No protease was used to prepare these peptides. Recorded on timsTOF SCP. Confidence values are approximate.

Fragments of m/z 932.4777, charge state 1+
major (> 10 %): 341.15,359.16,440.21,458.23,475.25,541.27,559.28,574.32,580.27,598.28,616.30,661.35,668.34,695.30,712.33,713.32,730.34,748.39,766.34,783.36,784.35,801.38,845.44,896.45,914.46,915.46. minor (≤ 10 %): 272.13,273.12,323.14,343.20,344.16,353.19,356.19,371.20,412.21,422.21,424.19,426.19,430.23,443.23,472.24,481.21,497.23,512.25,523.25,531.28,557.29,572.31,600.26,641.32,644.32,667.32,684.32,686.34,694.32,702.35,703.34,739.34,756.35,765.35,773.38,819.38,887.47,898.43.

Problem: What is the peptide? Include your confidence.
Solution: SPSSVTGNAL 0.99

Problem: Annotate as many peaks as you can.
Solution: y5 = 475.25; y6 = 574.32; y7 = 661.35; y8 = 748.39; y9 = 845.44; b3 = 272.13; b5 = 458.23; b6 = 559.28; b7 = 616.30; b8 = 730.34; b9 = 801.38; y4-H2O = 356.19; y6-NH3 = 557.29; b5-H2O = 440.21; b6-H2O = 541.27; b7-H2O = 598.28; b8-H2O = 712.33; b8-NH3 = 713.32; b9-H2O = 783.36; b9-NH3 = 784.35; a5 = 430.23; a6 = 531.28; a8 = 702.35; a9 = 773.38; prec-H2O = 914.46; internal-TGN = 273.12; internal-TGNA = 344.16; internal-PSSV = 371.20; internal-PSSVT = 472.24

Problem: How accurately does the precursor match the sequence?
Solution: We calculate m/z 932.4684, so the error is +10.0 ppm.

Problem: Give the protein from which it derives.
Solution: Telomeric repeat-binding factor 2-interacting protein 1 (TERF2IP, Q9NYB0), residues 154 to 163.

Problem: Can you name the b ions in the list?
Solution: b3, b5, b6, b7, b8 and b9.

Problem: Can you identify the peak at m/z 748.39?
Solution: The signal at m/z 748.39 corresponds to y8, namely the last 8 residues (SSVTGNAL), charge 1+.